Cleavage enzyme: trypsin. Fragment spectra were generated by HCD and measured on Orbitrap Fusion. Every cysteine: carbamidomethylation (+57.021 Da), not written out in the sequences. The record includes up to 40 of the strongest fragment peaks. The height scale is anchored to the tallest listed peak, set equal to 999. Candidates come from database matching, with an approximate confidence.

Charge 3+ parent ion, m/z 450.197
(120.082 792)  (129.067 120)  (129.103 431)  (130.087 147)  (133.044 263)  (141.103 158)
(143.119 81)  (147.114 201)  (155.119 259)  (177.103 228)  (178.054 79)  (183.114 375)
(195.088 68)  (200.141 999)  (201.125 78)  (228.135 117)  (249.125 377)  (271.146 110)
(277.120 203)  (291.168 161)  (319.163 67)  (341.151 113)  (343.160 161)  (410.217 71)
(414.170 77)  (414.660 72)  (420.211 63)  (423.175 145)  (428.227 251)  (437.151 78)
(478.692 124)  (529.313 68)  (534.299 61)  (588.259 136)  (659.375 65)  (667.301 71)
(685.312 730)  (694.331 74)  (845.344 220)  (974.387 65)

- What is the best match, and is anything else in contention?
  NIFECPCHGSK (prob. 0.99)

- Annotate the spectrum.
  immonium F = 120.082, y1-H2O = 129.103, y1-NH3 = 130.087, immonium C(cam) = 133.044, y1 = 147.114, int HG = 195.088, a2 = 200.141, b2 = 228.135, int FE-CO = 249.125, int FE = 277.120, y3 = 291.168, y6 2+ = 343.160, y4-H2O = 410.217, y7-H2O 2+ = 414.170, y7-NH3 2+ = 414.660, y7 2+ = 423.175, y4 = 428.227, int FEC = 437.151, y8-H2O 2+ = 478.692, y5 = 588.259, y6-H2O = 667.301, y6 = 685.312, y7 = 845.344, y8 = 974.387

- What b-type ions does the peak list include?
  b2.

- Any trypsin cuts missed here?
  None were missed.

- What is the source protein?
  Similar to the Rieske Protein II of bc1 complex (qcrB, Q1Q5P2, Kuenenia stuttgartiensis), residues 118 to 128.

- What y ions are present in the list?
  y1, y3, y4, y5, y6, y7 and y8.